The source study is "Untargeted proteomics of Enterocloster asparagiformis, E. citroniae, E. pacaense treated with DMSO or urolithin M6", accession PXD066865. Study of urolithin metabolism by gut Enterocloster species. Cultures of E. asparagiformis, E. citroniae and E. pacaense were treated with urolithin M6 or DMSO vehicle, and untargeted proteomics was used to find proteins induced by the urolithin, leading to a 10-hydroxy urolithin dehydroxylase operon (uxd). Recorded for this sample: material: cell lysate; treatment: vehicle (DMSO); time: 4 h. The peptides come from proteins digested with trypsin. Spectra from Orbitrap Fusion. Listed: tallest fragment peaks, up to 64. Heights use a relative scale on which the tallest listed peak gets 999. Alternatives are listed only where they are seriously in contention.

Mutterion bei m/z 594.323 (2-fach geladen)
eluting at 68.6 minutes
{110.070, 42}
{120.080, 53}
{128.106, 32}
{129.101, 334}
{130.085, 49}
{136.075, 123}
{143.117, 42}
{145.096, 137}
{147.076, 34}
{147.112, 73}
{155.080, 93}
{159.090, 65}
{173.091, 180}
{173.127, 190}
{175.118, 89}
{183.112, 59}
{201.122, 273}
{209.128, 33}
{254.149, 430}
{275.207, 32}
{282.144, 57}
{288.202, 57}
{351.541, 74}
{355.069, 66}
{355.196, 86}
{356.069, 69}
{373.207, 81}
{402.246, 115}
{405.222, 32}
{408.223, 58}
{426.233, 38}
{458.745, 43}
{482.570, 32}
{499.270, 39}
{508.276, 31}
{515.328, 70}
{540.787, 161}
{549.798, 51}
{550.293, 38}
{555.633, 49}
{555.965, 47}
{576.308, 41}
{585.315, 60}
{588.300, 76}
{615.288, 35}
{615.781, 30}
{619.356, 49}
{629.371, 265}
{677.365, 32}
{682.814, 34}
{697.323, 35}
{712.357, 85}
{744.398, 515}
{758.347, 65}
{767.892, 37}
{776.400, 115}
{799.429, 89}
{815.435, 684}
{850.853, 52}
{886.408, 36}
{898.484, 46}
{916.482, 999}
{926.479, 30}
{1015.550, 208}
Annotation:
175.118 → y1
288.202 → y2
402.246 → y3
515.328 → y4
629.371 → y5
744.398 → y6
815.435 → y7
408.223 → y7++
916.482 → y8
458.745 → y8++
1015.550 → y9
508.276 → y9++
173.091 → b2
373.207 → b4
499.270 → y9-H2O++
549.798 → y10-H2O++
550.293 → y10-NH3++
155.080 → b2-H2O
254.149 → b3-H2O
355.196 → b4-H2O
426.233 → b5-H2O
145.096 → a2
585.315 → precursor-H2O++
173.127 → internal TV-CO
183.112 → internal TV-H2O
201.122 → internal TV
Possible peptides:
1. ATVTADNLNIR | firm, 99%
Matched intensity: 67%; Bond coverage: 9 of 10; Residues the ladder does not order: A1-T2